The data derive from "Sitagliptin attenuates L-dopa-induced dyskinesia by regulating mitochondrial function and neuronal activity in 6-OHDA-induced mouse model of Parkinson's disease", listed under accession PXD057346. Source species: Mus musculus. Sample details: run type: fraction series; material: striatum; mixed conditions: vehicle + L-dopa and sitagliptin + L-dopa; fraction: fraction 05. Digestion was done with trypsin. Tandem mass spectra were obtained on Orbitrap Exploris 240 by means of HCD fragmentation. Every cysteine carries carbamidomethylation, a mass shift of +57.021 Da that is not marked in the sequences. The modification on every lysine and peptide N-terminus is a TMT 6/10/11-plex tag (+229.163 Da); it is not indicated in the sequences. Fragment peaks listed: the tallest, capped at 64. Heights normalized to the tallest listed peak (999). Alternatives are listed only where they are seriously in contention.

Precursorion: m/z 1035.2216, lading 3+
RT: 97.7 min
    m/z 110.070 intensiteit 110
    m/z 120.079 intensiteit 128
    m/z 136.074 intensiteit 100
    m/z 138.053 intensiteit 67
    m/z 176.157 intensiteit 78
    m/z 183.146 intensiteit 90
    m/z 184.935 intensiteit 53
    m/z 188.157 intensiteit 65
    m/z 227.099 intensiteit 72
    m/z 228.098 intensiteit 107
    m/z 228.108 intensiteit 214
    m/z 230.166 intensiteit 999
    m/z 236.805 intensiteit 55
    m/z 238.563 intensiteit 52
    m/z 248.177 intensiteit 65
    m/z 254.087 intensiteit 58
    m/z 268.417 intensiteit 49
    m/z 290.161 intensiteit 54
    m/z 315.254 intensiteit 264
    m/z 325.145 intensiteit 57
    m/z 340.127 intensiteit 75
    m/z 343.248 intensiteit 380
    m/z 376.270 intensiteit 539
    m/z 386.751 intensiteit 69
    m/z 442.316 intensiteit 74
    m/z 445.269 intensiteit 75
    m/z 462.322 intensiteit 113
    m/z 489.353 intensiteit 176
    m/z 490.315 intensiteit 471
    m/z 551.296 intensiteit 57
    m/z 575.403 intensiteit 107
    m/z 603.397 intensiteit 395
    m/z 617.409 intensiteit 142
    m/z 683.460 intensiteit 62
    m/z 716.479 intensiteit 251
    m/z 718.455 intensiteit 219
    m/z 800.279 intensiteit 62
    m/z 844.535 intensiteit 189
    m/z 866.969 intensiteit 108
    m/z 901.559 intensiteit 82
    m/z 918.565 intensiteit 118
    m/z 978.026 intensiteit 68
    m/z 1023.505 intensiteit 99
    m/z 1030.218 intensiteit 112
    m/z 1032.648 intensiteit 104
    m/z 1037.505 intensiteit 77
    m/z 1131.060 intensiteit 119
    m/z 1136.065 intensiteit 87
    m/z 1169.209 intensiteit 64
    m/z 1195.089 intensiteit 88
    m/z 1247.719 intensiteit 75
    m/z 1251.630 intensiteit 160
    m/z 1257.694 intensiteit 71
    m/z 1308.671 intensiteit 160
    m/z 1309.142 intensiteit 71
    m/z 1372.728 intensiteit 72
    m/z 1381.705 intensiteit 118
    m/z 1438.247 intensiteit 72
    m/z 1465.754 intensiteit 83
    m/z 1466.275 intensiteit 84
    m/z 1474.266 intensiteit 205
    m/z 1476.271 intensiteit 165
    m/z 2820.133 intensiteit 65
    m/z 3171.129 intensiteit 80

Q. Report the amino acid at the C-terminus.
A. That is lysine (K).

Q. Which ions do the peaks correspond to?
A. 120.079 -> imm F, 227.099 -> int PE, 230.166 -> tag ion, 315.254 -> a(1), 343.248 -> b(1), 376.270 -> y(1), 462.322 -> a(2), 489.353 -> y(2), 490.315 -> b(2), 575.403 -> a(3), 603.397 -> b(3), 617.409 -> y(3), 716.479 -> b(4), 718.455 -> y(4), 844.535 -> b(5), 866.969 -> y(13) 2+, 901.559 -> b(6), 918.565 -> y(6), 1247.719 -> y(9)

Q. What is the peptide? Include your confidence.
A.
1. LFILQGPEEDREAESELTVTQLK (confidence 99%)

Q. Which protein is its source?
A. Solute carrier family 4 (anion exchanger), member 1, adaptor protein (Slc4a1ap, E9PX68), residues 217 to 239.

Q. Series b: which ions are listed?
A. b1, b2, b3, b4, b5 and b6.

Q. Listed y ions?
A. y1, y2, y3, y4, y6, y9 and y13.

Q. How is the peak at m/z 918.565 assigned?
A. The ion y(6) gives the peak at m/z 918.565; it corresponds to the last 6 residues (TVTQLK), charge 1+.